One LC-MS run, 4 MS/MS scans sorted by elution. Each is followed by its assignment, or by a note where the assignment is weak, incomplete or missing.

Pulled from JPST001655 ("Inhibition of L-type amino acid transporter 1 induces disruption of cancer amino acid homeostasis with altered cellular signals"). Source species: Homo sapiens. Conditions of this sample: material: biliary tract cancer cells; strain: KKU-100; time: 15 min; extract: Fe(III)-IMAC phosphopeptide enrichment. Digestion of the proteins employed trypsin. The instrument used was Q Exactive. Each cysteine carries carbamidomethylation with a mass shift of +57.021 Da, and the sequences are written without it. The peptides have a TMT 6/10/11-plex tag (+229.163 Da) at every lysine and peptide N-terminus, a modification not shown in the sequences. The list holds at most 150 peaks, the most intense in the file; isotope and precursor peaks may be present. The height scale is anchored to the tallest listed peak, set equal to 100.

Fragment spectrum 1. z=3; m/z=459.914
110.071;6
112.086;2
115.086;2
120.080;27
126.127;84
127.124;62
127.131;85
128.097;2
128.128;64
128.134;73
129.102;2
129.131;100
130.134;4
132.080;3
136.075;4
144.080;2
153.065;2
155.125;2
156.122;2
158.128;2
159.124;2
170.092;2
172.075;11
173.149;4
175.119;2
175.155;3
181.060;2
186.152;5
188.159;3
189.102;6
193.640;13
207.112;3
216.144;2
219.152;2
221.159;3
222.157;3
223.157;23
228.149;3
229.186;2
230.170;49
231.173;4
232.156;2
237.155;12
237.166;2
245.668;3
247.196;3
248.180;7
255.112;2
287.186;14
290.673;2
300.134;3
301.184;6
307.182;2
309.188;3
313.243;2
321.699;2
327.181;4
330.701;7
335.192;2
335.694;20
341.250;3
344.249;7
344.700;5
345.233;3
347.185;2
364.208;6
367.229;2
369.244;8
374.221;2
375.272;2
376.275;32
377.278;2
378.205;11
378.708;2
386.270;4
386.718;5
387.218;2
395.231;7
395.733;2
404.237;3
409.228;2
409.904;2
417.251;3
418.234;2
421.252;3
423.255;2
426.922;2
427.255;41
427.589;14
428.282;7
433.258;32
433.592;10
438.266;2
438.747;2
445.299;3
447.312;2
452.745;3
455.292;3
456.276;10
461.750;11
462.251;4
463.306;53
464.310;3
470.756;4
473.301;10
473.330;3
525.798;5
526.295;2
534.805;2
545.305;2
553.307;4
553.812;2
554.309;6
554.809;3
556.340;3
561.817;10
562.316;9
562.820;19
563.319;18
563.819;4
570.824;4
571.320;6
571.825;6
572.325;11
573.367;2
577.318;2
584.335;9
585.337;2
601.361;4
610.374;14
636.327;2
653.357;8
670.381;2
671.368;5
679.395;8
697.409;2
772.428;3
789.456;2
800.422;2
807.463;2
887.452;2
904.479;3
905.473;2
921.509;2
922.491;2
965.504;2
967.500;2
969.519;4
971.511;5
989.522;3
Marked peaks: 376.28 is y1+ +K, 463.31 is y2+ +S, 232.16 is y2++, 610.37 is y3+ +F, 386.27 is b1+ +R, 193.64 is b1++, 473.30 is b2+ +S, 237.16 is b2++, 601.36 is b3+ +Q, 301.18 is b3++, 445.30 is y2-H2O+, 679.40 is y4-H3PO4+, 455.29 is b2-H2O+, 456.28 is b2-NH3+, 228.15 is b2-H2O++, 584.34 is b3-NH3+, 670.38 is b4-H3PO4+, 335.69 is b4-H3PO4++, 409.23 is b5-H3PO4++, 904.48 is b6-H3PO4+, 452.75 is b6-H3PO4++, 573.37 is a3+, 427.26 is prec-H3PO4+++, 112.09 is R-NH3 immonium, 120.08 is F immonium, 230.17 is intact tag, 126.13 is reporter ion, 127.12 is reporter ion, 127.13 is reporter ion, 128.13 is reporter ion, 128.13 is reporter ion, 129.13 is reporter ion, 130.13 is reporter ion, 231.17 is intact tag isotope, 377.28 is y1+ isotope, 427.59 is prec-H3PO4+++ isotope, 464.31 is y2+ isotope, 585.34 is b3-NH3+ isotope
Proposed peptide: RSQS[+79.9663]FSK
Est. probability: 99%
Calculated mass: 1376.7219 Da | Protein: Cordon-bleu protein-like 1 (COBLL1, Q53SF7)

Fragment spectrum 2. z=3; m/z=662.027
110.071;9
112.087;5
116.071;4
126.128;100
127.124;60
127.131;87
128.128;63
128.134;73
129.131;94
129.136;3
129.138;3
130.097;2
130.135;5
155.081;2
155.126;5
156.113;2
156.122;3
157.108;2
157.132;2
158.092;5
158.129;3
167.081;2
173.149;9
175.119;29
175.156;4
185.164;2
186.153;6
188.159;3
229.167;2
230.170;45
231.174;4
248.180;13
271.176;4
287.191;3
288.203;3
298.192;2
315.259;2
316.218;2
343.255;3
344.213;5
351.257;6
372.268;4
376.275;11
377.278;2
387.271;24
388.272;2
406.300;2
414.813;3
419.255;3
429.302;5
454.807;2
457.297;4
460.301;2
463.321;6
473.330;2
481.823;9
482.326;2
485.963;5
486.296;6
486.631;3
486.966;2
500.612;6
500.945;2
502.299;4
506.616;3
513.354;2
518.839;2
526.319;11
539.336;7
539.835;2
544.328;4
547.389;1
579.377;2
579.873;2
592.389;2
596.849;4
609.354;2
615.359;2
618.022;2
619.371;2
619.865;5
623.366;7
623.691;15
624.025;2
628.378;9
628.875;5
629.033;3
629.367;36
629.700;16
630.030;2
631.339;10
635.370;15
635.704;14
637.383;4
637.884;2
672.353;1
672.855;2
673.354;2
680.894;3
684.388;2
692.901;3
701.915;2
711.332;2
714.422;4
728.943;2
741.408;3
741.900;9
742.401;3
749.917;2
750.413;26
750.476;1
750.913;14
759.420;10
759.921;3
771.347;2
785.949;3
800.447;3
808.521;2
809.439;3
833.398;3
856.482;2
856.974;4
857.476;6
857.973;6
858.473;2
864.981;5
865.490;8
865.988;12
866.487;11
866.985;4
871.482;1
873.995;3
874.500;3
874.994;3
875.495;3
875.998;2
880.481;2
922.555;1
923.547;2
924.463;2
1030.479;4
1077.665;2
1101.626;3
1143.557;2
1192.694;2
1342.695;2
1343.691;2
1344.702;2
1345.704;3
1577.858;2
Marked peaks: 175.12 is y1+ +R, 288.20 is y2+ +I, 387.27 is y3+ +V, 502.30 is y4+ +D, 631.34 is y5+ +E, 833.40 is y7+ +SD, 372.27 is b2++ +KR, 157.11 is y1-H2O+, 158.09 is y1-NH3+, 271.18 is y2-NH3+, 1030.48 is y9-H3PO4+, 1143.56 is y10-H3PO4+, 463.32 is b4-H3PO4++, 628.38 is b7-H3PO4++, 692.90 is b8-H3PO4++, 750.41 is b9-H3PO4++, 856.48 is b11-H3PO4++, 629.37 is prec-H3PO4+++, 112.09 is R-NH3 immonium, 230.17 is intact tag, 126.13 is reporter ion, 127.12 is reporter ion, 127.13 is reporter ion, 128.13 is reporter ion, 128.13 is reporter ion, 129.13 is reporter ion, 129.14 is reporter ion, 129.14 is reporter ion, 130.14 is reporter ion, 231.17 is intact tag isotope, 388.27 is y3+ isotope, 628.88 is b7-H3PO4++ isotope, 629.70 is prec-H3PO4+++ isotope, 630.03 is prec-H3PO4+++ 2nd isotope, 750.91 is b9-H3PO4++ isotope
Proposed peptide: KRLS[+79.9663]QSDEDVIR
Est. probability: 98%
Calculated mass: 1983.0556 Da | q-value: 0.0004 | Protein: WD repeat-containing protein 26 (WDR26, Q9H7D7)

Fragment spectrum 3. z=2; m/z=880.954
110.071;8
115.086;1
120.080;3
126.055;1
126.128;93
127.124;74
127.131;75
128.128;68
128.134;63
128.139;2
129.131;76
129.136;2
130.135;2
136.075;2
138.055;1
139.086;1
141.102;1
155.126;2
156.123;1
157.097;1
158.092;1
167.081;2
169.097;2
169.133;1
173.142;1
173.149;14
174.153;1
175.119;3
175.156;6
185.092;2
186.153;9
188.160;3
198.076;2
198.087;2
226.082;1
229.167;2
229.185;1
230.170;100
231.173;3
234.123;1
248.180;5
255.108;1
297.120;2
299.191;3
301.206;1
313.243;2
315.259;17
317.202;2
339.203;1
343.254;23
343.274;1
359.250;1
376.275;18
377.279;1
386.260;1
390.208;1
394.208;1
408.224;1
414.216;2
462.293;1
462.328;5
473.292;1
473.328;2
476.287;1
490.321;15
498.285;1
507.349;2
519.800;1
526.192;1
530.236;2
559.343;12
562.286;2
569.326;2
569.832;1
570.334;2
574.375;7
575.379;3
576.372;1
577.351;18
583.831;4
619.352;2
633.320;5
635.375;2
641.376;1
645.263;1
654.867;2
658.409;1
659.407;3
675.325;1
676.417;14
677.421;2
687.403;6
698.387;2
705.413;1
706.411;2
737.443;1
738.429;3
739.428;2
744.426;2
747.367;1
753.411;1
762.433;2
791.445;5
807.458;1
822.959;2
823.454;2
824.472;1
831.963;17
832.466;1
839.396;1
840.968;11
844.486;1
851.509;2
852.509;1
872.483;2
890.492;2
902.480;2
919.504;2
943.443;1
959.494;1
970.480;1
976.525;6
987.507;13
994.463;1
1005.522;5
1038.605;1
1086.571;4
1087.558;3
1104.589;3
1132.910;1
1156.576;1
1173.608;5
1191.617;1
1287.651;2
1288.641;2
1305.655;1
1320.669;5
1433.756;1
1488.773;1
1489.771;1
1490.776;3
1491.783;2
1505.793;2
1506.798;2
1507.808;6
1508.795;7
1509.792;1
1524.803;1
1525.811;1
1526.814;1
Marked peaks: 376.28 is y1+ +K, 577.35 is y3+ +SN, 676.42 is y4+ +V, 791.45 is y5+ +D, 919.50 is y6+ +Q, 976.53 is y7+ +G, 1104.59 is y8+ +Q, 343.25 is b1+ +L, 490.32 is b2+ +F, 359.25 is y1-NH3+, 473.29 is y2-NH3+, 658.41 is y4-H2O+, 902.48 is y6-NH3+, 959.49 is y7-NH3+, 1087.56 is y8-NH3+, 1320.67 is y10-H3PO4+, 559.34 is b3-H3PO4+, 687.40 is b4-H3PO4+, 744.43 is b5-H3PO4+, 872.48 is b6-H3PO4+, 987.51 is b7-H3PO4+, 1086.57 is b8-H3PO4+, 1173.61 is b9-H3PO4+, 1287.65 is b10-H3PO4+, 315.26 is a1+, 462.33 is a2+, 831.96 is prec-H3PO4++, 120.08 is F immonium, 230.17 is intact tag, 126.13 is reporter ion, 127.12 is reporter ion, 127.13 is reporter ion, 128.13 is reporter ion, 128.13 is reporter ion, 128.14 is reporter ion, 129.13 is reporter ion, 129.14 is reporter ion, 130.14 is reporter ion, 231.17 is intact tag isotope, 377.28 is y1+ isotope, 677.42 is y4+ isotope, 832.47 is prec-H3PO4++ isotope
Proposed peptide: LFS[+79.9663]QGQDVSNK
Est. probability: 99%
Calculated mass: 1759.8912 Da | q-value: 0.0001 | Protein: Afadin (AFDN, P55196)

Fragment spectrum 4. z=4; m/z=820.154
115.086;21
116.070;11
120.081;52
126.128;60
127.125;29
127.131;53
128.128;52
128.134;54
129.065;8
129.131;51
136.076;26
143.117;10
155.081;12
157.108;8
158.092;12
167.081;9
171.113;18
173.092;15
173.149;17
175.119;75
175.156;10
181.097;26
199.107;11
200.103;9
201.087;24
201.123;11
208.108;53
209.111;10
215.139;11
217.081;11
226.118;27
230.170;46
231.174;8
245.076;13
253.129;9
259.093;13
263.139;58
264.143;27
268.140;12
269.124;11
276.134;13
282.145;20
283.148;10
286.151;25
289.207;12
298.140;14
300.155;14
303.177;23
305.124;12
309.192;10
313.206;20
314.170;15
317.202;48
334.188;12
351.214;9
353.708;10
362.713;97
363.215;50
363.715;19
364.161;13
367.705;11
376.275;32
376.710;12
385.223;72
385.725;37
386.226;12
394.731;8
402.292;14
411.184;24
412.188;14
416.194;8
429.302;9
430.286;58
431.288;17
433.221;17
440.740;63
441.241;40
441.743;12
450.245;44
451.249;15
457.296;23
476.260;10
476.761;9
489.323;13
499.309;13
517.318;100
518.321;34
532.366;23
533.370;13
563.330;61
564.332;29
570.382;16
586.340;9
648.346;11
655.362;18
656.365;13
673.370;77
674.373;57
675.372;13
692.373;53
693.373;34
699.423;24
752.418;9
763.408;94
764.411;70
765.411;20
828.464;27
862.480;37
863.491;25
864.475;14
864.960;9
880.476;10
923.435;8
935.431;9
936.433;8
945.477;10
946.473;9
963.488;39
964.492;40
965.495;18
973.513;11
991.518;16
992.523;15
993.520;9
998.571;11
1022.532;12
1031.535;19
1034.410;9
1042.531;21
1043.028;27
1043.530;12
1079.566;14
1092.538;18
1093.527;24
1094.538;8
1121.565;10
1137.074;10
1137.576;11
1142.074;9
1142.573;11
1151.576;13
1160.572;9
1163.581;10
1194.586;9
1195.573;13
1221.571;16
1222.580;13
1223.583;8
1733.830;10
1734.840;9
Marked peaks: 175.12 is y1+ +R, 303.18 is y2+ +Q, 450.25 is y3+ +F, 563.33 is y4+ +L, 692.37 is y5+ +E, 763.41 is y6+ +A, 862.48 is y7+ +V, 991.52 is y8+ +E, 317.20 is b1+ +S, 430.29 is b2+ +L, 517.32 is b3+ +S, 157.11 is y1-H2O+, 158.09 is y1-NH3+, 286.15 is y2-NH3+, 433.22 is y3-NH3+, 973.51 is y8-H2O+, 499.31 is b3-H2O+, 586.34 is b4-H2O+, 673.37 is b5-H3PO4+, 289.21 is a1+, 402.29 is a2+, 489.32 is a3+, 282.15 is internal-EVA-H2O, 298.14 is internal-PAE, 300.16 is internal-EVA, 314.17 is internal-AEL, 351.21 is internal-PPR, 648.35 is internal-PPRPAE, 120.08 is F immonium, 230.17 is intact tag, 126.13 is reporter ion, 127.13 is reporter ion, 127.13 is reporter ion, 128.13 is reporter ion, 128.13 is reporter ion, 129.13 is reporter ion, 231.17 is intact tag isotope, 431.29 is b2+ isotope, 451.25 is y3+ isotope, 518.32 is b3+ isotope, 564.33 is y4+ isotope, 674.37 is b5-H3PO4+ isotope, 675.37 is b5-H3PO4+ 2nd isotope, 693.37 is y5+ isotope, 764.41 is y6+ isotope, 765.41 is y6+ 2nd isotope, 992.52 is y8+ isotope, 993.52 is y8+ 2nd isotope
Proposed peptide: SLSSS[+79.9663]PQAQPPRPAELSDEEVAELFQR
Est. probability: 70%
Alternative assignments: SLSS[+79.9663]SPQAQPPRPAELSDEEVAELFQR, 25%
Protein: GRIP1-associated protein 1 (GRIPAP1, Q4V328)